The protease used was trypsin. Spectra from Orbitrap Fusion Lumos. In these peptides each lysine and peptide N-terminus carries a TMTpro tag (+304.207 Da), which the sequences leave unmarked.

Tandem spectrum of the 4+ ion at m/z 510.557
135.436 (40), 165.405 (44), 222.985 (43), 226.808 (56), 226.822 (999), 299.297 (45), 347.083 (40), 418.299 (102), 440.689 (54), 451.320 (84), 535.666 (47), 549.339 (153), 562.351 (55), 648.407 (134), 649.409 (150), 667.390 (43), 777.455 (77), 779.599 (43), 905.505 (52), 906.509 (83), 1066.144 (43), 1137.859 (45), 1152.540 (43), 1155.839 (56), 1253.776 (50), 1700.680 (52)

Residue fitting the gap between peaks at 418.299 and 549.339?
The distance between the peaks is 131.040, which fits the residue mass of methionine (M), 131.040.

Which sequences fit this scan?
1. LMVEQILTDLQK: 0.99

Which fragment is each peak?
549.339 b(2)+, 648.407 b(3)+, 418.299 b(1)+, 451.320 y(1)+, 777.455 b(4)+, 562.351 y(2)-NH3+, 905.505 b(5)+